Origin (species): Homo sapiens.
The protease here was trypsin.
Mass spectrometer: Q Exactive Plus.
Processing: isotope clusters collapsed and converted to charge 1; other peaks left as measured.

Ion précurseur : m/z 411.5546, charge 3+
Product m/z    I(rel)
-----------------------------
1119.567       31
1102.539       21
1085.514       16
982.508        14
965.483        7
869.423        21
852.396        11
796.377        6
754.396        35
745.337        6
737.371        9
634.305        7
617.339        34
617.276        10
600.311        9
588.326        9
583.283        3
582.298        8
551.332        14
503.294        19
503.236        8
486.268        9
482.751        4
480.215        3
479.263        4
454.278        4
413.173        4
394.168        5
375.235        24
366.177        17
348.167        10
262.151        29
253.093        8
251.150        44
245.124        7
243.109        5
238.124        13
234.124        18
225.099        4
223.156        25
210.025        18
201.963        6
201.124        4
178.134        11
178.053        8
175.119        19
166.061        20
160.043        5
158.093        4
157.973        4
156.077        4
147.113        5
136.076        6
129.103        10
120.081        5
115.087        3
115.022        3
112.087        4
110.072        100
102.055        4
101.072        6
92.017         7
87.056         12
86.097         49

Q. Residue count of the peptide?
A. The peptide has 10 residues.

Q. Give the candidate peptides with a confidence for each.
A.
  LHLDHNQISR: 99%

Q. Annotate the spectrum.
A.
y1	175.12
y2	262.15
y3	375.24
y4	503.29
y5	617.34
y6	754.40
y7	869.42
y8	982.51
y9	1119.57
b2	251.15
b4	479.26
y1-NH3	158.09
y2-NH3	245.12
y4-NH3	486.27
y5-NH3	600.31
y6-NH3	737.37
y7-NH3	852.40
y8-NH3	965.48
y8-H2O++	482.75
y9-NH3	1102.54
a2	223.16
IS internal	201.12
DH-CO internal	225.10
NQ internal	243.11
DH internal	253.09
HLD internal	366.18
HLDH internal	503.24
immonium L/I	86.10
immonium N	87.06
immonium Q	101.07
immonium H	110.07
immonium R-NH3	112.09